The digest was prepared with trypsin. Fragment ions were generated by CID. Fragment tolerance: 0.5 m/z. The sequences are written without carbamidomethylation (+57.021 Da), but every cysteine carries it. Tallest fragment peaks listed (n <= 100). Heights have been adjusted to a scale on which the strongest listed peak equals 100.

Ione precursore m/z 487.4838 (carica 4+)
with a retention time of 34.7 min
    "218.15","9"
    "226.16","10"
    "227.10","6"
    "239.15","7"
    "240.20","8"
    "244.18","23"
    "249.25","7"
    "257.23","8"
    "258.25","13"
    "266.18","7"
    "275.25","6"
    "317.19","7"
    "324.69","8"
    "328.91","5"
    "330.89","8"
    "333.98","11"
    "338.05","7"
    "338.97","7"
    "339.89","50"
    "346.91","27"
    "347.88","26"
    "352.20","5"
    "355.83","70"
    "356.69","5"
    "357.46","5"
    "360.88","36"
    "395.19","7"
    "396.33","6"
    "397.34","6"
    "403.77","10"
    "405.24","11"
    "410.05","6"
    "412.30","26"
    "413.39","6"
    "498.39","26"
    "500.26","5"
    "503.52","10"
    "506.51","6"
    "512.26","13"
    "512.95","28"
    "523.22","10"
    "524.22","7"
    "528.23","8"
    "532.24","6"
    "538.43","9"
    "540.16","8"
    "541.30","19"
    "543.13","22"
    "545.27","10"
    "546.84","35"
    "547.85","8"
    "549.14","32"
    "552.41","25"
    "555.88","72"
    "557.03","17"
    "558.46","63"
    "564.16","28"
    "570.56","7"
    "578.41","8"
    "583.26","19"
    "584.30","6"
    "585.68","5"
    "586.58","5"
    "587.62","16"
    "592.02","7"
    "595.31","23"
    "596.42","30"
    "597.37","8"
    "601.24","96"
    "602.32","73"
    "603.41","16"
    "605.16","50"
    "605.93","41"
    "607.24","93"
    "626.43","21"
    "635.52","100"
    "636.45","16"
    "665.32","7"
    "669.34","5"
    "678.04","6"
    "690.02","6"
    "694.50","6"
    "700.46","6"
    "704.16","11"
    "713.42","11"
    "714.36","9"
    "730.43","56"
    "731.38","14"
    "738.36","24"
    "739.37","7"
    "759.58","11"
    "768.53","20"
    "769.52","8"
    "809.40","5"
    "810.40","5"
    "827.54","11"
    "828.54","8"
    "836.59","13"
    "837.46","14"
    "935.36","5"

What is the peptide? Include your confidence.
* ERLTTHVDAMDHEHQK, 99%

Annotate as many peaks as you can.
{"y2+": 275.25, "y5++": 339.89, "y3+": 412.30, "y3+ 13C": 413.39, "y8++": 498.39, "b4+": 500.26, "b9++": 512.26, "y4-H2O+": 523.22, "y4+": 541.30, "y9++": 555.88, "b14+++": 558.46, "b5-H2O+": 583.26, "b5+ or b15+++": 601.24, "y10++": 605.16, "b11-H2O++": 626.43, "b11++": 635.52, "b12++": 704.16, "b6+": 738.36, "b6+ 13C": 739.37, "b13++": 768.53, "b7+": 837.46}

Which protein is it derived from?
Hemerythrin-like domain-containing protein (B9G79_01835, A0A1Z3N4Q9, Bdellovibrio bacteriovorus), residues 11 to 26.

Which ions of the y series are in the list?
y2, y3, y4, y5, y8, y9 and y10.

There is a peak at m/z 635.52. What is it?
m/z 635.52 corresponds to b11++, i.e. the first 11 residues (ERLTTHVDAMD), charge 2+.

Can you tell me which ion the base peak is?
For m/z 635.52, the assignment is b11++: the first 11 residues (ERLTTHVDAMD), charge 2+.